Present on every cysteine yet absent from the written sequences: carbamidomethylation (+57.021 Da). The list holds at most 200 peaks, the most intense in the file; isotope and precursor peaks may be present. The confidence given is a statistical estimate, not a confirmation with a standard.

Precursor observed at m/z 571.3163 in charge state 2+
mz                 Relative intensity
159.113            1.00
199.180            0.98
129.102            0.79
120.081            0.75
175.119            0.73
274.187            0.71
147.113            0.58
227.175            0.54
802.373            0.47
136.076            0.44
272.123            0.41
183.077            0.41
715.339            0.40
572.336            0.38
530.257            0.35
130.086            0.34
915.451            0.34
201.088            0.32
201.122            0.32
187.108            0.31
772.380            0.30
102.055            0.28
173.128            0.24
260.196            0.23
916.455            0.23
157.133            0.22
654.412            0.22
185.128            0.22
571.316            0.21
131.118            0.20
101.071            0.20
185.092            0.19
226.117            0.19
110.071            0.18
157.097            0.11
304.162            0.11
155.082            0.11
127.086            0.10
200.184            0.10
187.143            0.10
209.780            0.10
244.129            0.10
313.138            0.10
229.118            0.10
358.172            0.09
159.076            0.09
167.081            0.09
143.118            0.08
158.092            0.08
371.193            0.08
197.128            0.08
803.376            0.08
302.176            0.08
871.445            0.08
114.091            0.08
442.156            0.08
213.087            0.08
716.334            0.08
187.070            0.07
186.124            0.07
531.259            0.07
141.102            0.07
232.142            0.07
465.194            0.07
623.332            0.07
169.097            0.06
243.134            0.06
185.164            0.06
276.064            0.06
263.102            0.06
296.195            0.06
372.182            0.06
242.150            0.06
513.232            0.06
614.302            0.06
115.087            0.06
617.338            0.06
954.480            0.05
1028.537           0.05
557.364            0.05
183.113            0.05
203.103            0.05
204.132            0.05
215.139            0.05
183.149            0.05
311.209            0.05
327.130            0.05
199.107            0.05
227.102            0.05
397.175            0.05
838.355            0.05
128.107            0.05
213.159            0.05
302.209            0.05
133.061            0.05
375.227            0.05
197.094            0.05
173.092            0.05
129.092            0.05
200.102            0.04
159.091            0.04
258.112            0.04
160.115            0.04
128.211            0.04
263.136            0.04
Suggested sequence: LLLSPNDDVR, 99%
Elemental formula: C49H84N14O17 | Monoisotopic mass: 1140.6139 Da | Error: +3.6 ppm | Bonds covered: 6 of 9 | Source protein: Importin subunit alpha (PHATRDRAFT_29174, B7G5I4) | Taxon: Phaeodactylum tricornutum | Residues whose order the peaks leave open: P5-D8
Fragment assignments: 175.119 (y1); 274.187 (y2); 715.339 (y6); 358.172 (y6++); 802.373 (y7); 915.451 (y8); 1028.537 (y9); 227.175 (b2); 158.092 (y1-NH3); 199.180 (a2); 571.316 (precursor++); 327.130 (internal PND); 442.156 (internal PNDD); 200.184 (a2 iso1); 803.376 (y7 iso1); 916.455 (y8 iso1)

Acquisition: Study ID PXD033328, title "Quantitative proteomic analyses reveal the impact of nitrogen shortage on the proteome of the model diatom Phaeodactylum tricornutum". The sample originates from Phaeodactylum tricornutum. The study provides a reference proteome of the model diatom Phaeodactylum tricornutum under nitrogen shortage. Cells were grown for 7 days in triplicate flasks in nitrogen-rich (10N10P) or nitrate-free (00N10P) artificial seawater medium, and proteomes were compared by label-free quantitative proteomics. The sample: strain: Pt1 CCMP2561; material: cells; time: 7 days. Protease used: trypsin. Measured on Q Exactive HF (HCD).